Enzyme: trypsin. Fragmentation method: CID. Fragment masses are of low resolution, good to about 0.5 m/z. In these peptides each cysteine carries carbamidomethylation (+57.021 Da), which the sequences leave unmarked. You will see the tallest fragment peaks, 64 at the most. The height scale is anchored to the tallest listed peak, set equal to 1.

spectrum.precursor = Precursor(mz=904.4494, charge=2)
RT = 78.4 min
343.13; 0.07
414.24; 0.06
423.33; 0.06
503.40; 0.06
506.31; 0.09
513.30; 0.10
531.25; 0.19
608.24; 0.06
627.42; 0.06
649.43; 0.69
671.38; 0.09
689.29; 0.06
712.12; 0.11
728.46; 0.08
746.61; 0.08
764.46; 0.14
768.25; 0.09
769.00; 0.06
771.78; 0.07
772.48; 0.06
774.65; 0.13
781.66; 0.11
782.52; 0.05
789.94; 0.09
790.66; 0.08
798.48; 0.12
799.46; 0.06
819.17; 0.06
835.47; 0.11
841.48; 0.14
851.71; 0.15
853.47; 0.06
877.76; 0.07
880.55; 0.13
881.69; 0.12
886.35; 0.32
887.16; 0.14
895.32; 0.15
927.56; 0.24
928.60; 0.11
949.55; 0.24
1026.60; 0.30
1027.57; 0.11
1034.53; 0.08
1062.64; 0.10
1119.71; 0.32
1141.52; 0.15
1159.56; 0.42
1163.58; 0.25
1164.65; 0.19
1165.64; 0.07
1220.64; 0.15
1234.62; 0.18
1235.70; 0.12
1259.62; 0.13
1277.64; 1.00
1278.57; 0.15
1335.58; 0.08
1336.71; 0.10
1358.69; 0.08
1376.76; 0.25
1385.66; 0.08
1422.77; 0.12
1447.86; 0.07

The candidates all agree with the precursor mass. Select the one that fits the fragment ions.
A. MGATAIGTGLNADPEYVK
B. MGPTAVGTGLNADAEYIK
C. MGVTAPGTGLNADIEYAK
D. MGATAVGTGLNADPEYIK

Result: D, MGATAVGTGLNADPEYIK. Ion types: b and y; matched: 4 for A, 3 for B, 1 for C and 17 for D.

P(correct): 0.99
What each peak is: 423.33 y3, 649.43 y5, 764.46 y6, 835.47 y7, 949.55 y8, 1062.64 y9, 1119.71 y10, 1220.64 y11, 1277.64 y12, 1376.76 y13, 1447.86 y14, 531.25 b6, 689.29 b8, 1159.56 b13, 1385.66 b15, 343.13 b4-H2O, 414.24 b5-H2O, 513.30 b6-H2O, 671.38 b8-H2O, 728.46 b9-H2O, 841.48 b10-H2O, 1026.60 b12-H2O, 1141.52 b13-H2O, 503.40 a6, 895.32 prec-H2O^2, 1278.57 y12 M+1